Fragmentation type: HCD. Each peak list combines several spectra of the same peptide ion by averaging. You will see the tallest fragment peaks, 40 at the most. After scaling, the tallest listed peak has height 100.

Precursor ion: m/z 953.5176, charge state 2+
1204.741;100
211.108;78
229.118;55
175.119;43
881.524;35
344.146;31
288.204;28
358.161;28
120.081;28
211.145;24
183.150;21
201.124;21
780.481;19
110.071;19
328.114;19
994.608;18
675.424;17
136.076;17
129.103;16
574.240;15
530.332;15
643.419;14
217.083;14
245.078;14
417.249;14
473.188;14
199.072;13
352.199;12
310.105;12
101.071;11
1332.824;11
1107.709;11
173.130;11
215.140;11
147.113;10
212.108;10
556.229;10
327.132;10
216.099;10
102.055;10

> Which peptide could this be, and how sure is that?
(ac)-SVEDTQPLITHLIELR (confidence 99%)

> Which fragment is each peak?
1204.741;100 y10
211.108;78 b2-18
229.118;55 b2
175.119;43 y1
881.524;35 y7
344.146;31 int. VED
288.204;28 y2
358.161;28 b3
120.081;28 ?
211.145;24 int. PL
183.150;21 int. PL-28
201.124;21 a2
780.481;19 y6
110.071;19 imm. H
328.114;19 ?
994.608;18 y8
675.424;17 int. PLITHL
136.076;17 ?
129.103;16 ?
574.240;15 b5
530.332;15 y4
643.419;14 y5
217.083;14 int. DT
245.078;14 int. ED
417.249;14 y3
473.188;14 b4
199.072;13 int. DT-18
352.199;12 int. ITH
310.105;12 ?
101.071;11 imm. Q
1332.824;11 y11
1107.709;11 y9
173.130;11 ?
215.140;11 int. IT
147.113;10 ?
212.108;10 b2-18 iso1
556.229;10 b5-18
327.132;10 ?
216.099;10 ?
102.055;10 a1